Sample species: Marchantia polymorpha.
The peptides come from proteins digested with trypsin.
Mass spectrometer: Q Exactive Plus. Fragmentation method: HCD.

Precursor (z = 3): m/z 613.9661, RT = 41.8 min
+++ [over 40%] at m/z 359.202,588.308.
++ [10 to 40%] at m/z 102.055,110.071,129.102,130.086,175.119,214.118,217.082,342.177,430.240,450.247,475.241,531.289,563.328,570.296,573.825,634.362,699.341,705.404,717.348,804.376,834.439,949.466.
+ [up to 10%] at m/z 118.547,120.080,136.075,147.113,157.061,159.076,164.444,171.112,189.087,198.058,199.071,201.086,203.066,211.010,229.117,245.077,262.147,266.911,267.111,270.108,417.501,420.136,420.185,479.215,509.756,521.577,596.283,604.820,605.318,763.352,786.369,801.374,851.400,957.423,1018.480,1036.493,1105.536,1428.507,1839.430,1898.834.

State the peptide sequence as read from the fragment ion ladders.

With m/z 613.9661 and charge 3+, the precursor has a neutral mass of 1838.876 Da.

Take water plus a proton (19.018) as the start and read the y series from the C-terminus:
y1 175.119: +156.101 = R
y2 262.147: +87.028 = S
y3 359.202: +97.055 = P
y4 430.240: +71.038 = A
y5 531.289: +101.049 = T
y6 588.308: +57.019 = G
y7 717.348: +129.040 = E
y8 804.376: +87.028 = S
End of the y ladder to MH+: 1035.51 = an unassigned stretch

b ladder, read from the N-terminal end, beginning with a proton (1.007):
b2 214.118: +213.111 = possibly G + R, or N + V
b4 450.247: +236.129 = possibly H + V
b5 563.328: +113.081 = L/I
b6 634.362: +71.034 = A
b7 705.404: +71.042 = A
b8 834.439: +129.035 = E
b9 949.466: +115.027 = D
b10 1036.493: +87.027 = S

From these steps alone: {213.111}{236.129}LAAEDSSEGTAPSR. L stands for leucine or isoleucine, which have the same mass.

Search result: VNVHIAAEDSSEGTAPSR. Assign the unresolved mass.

Gap 213.111 -> VN (213.111)
Gap 236.129 -> VH (236.127)
Its calculated mass is 1838.876 Da, and the precursor gives 1838.876.

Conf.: confident, 99%
Identified fragments:
y1	175.119
y2	262.147
y3	359.202
y4	430.240
y5	531.289
y6	588.308
y7	717.348
y8	804.376
b2	214.118
b4	450.247
b5	563.328
b6	634.362
b7	705.404
b8	834.439
b9	949.466
b9^2	475.241
b10	1036.493
y3-17	342.177
y6-18	570.296
y7-18	699.341
y8-18	786.369
b10-18	1018.480
b10-18^2	509.756
b11-18	1105.536
GT internal	159.076
SE-28 internal	189.087
SE-18 internal	199.071
AE internal	201.086
DS internal	203.066
SE internal	217.082
ED internal	245.077
E immonium	102.055
H immonium	110.071